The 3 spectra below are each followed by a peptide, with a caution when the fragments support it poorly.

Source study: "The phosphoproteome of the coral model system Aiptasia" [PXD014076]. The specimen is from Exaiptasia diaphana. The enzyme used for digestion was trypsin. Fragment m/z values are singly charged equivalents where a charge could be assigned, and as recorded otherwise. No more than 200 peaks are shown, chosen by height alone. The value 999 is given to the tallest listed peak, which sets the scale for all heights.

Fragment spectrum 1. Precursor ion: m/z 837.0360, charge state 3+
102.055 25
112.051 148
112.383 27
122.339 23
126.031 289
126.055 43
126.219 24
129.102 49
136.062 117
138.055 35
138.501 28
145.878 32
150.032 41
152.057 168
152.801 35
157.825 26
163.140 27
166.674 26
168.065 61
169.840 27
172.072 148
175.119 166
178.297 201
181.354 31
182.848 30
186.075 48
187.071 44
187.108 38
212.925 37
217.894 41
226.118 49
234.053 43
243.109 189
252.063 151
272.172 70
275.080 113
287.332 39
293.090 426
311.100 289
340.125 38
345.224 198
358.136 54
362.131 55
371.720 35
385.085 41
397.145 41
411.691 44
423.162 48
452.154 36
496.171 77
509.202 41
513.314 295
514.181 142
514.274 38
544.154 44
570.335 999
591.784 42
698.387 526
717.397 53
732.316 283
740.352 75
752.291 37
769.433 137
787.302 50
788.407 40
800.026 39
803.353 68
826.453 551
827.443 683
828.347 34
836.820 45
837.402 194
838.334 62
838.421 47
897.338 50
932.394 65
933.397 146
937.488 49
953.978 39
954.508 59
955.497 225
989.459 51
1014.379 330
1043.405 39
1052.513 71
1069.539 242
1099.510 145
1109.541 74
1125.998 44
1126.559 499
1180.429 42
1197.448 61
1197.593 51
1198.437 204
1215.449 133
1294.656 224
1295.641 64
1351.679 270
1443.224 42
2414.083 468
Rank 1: NGANGADGEAGEDGPAGNQ[+0.9840]GAQGPAGLR
ID confidence: 0.70
Competing matches: NGANGADGEAGEDGPAGN[+0.9840]QGAQGPAGLR, 0.30
Positional isomers that this scan does not fully resolve.
Peak identities, taking the likeliest candidate:
102.055 Imm-E
172.072 b2
175.119 y1
187.071 internal AD
226.118 internal GPA
243.109 b3
340.125 b4-NH3
345.224 y3
358.136 internal NGAD
397.145 b5-NH3
513.314 y5
570.335 y6
769.433 y8
826.453 y9
897.338 b11-NH3
955.497 y10
1043.405 b12
1052.513 y11-NH3
1069.539 y11
1109.541 y12-NH3
1126.559 y12
1197.448 b14-H2O
1197.593 y13
1198.437 b14-NH3
1215.449 b14
1294.656 y14
1351.679 y15

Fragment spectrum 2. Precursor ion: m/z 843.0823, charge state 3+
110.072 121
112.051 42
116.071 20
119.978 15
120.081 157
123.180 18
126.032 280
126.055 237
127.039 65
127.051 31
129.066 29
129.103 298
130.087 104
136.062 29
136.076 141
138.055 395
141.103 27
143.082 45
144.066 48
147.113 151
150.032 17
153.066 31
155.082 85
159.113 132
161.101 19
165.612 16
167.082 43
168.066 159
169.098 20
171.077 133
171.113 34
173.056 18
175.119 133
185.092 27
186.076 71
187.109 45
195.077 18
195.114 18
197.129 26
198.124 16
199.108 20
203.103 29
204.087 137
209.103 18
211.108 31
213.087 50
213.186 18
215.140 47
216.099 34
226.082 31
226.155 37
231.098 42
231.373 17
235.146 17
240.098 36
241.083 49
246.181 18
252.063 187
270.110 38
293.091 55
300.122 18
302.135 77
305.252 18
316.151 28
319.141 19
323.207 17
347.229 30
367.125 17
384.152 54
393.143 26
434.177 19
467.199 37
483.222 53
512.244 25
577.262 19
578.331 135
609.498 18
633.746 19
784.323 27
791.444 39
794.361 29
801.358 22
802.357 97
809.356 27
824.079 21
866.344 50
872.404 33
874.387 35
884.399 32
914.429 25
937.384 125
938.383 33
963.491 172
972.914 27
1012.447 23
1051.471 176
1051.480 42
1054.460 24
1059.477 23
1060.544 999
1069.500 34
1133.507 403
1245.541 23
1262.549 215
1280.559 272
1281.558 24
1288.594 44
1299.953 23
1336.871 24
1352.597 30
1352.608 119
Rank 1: SVEM[+15.9949]HHEALTEAIPGDNVGFNIK selected as M+3
ID confidence: 0.85
Competing matches: other, 0.15
Peak identities:
110.072 Imm-H
120.081 Imm-F
129.103 y1-H2O
130.087 y1-NH3
147.113 y1
159.113 a2
169.098 b2-H2O
187.109 b2
270.110 internal PGD
302.135 internal TEA
316.151 b3
319.141 internal GFN
384.152 internal PGDN
483.222 internal PGDNV
578.331 y5
791.444 y7
866.344 b7
937.384 b8
938.383 b8 isotope
963.491 y9
1060.544 y10
1133.507 b10-H2O
1262.549 b11-H2O
1280.559 b11
1281.558 b11 isotope

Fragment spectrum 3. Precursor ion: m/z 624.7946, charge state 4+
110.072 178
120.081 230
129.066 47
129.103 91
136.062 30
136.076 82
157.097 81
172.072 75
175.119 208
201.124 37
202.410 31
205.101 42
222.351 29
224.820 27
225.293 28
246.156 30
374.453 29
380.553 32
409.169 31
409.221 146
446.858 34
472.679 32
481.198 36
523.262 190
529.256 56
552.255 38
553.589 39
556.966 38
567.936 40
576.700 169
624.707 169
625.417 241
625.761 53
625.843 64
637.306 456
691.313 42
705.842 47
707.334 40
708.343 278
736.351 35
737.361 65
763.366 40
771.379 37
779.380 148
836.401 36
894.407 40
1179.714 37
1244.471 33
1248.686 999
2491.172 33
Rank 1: QLFHPEQ[+0.9840]LIT[+79.9663]GKEDAANNYAR
ID confidence: 0.45
Competing matches: Q[+0.9840]LFHPEQLIT[+79.9663]GKEDAANNYAR, 0.40
Peak identities, taking the likeliest candidate:
110.072 Imm-H
120.081 Imm-F
136.076 Imm-Y
175.119 y1
246.156 y2
409.221 y3
523.262 y4
637.306 y5
691.313 y6-NH3
708.343 y6
737.361 b12++
779.380 y7
894.407 y8